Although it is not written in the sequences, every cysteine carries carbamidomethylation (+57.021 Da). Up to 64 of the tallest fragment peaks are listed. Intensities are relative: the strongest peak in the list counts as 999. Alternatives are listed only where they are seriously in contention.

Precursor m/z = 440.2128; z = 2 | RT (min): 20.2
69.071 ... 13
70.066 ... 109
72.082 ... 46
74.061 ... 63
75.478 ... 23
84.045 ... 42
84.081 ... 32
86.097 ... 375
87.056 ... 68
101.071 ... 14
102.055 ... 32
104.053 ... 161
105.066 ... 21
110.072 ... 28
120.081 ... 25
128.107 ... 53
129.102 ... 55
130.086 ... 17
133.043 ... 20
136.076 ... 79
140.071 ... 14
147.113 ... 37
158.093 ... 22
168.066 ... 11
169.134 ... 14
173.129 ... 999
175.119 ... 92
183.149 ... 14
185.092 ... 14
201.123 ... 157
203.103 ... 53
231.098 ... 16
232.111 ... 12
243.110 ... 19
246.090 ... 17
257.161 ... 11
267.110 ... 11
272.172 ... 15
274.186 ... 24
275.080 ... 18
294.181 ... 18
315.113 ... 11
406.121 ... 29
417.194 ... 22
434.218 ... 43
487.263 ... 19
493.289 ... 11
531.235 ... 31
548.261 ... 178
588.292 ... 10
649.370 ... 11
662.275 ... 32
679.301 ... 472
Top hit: SIMNCVR (confident)
Chemical formula: C34H62N12O11S2 | Share of listed intensity explained: 75% | Backbone bonds with an ion: 5 of 6 | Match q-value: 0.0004 | Order taken from the database: S1-I2
Peaks accounted for: 72.082 imm. V | 86.097 imm. L/I | 87.056 imm. N | 104.053 imm. M | 133.043 imm. C(cam) | 158.093 y1-NH3 | 173.129 a2 | 175.119 y1 | 201.123 b2 | 246.090 int(MN) | 257.161 y2-NH3 | 274.186 y2 | 275.080 int(NC) | 406.121 int(MNC) | 417.194 y3-NH3 | 434.218 y3 | 531.235 y4-NH3 | 548.261 y4 | 662.275 y5-NH3 | 679.301 y5

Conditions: The protein sample was treated with trypsin for digestion. Fragmentation was done with HCD.